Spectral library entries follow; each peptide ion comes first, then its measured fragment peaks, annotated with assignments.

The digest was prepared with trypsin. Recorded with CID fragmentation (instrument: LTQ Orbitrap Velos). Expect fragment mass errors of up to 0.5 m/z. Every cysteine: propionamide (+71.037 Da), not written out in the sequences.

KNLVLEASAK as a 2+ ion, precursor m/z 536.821
200.10 ... 2 y2-18
221.00 ... 3
226.05 ... 4 b2-17
243.17 ... 3 b2
280.99 ... 97
282.00 ... 22
297.14 ... 2
298.90 ... 4
305.22 ... 3 y3
338.18 ... 4 b3-18
339.25 ... 6 b3-17
341.06 ... 5
342.24 ... 2
356.22 ... 4 b3
376.20 ... 10 y4
377.24 ... 3 y4 isotope
410.33 ... 3
415.03 ... 6
415.98 ... 3
423.05 ... 3
437.48 ... 3
438.26 ... 5 b4-17
455.28 ... 8 b4
465.44 ... 4
491.52 ... 3
492.25 ... 4
493.19 ... 3
500.24 ... 2
501.05 ... 2
502.23 ... 6
503.13 ... 89
504.10 ... 39
505.29 ... 11 y5
506.33 ... 3 y5 isotope
509.23 ... 3
514.30 ... 2
518.25 ... 18
519.17 ... 100
520.13 ... 38
521.30 ... 3
524.65 ... 4
526.54 ... 3
527.65 ... 30 precursor-18^2
528.42 ... 78
568.51 ... 4 b5
618.35 ... 29 y6
619.34 ... 6 y6 isotope
626.35 ... 2
680.50 ... 3 b6-17
689.07 ... 4
690.01 ... 2
697.46 ... 7 b6
717.41 ... 31 y7
718.43 ... 8 y7 isotope
830.51 ... 28 y8
831.51 ... 9 y8 isotope
844.53 ... 3
855.51 ... 3 b8
874.59 ... 3
926.61 ... 7
927.58 ... 6
944.56 ... 74 y9
945.57 ... 27 y9 isotope
955.53 ... 3
Estimated confidence: 99%

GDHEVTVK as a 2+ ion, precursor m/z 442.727
129.10 ... 1
130.05 ... 2
147.07 ... 4 y1
246.26 ... 2 y2
267.12 ... 1
282.26 ... 1
292.08 ... 5 b3-18
310.11 ... 5 b3
338.48 ... 1
347.28 ... 6 y3
348.32 ... 2
356.86 ... 76 y6^2
378.02 ... 1
394.41 ... 2
396.84 ... 3
398.09 ... 1
403.36 ... 36
404.17 ... 1
405.53 ... 1
411.47 ... 4
412.36 ... 3
414.40 ... 5 y7^2
415.43 ... 1
416.48 ... 1
419.59 ... 2
420.98 ... 5
422.22 ... 1
424.56 ... 8
425.33 ... 19
428.18 ... 2
429.32 ... 2
430.66 ... 1
431.56 ... 3
433.87 ... 100 precursor-18^2
434.83 ... 2
473.38 ... 3
538.33 ... 5 b5
539.28 ... 1 b5 isotope
548.35 ... 1
557.40 ... 2
566.40 ... 1
575.38 ... 13 y5
576.40 ... 4 y5 isotope
603.40 ... 1
621.38 ... 3 b6-18
622.44 ... 1 b6-18 isotope
639.31 ... 5 b6
640.39 ... 1 b6 isotope
669.46 ... 1
702.37 ... 2
703.48 ... 1
712.51 ... 3 y6
713.55 ... 1 y6 isotope
720.39 ... 11 b7-18
721.42 ... 3 b7-18 isotope
738.40 ... 9 b7
739.40 ... 2 b7 isotope
756.48 ... 1
Estimated confidence: 99%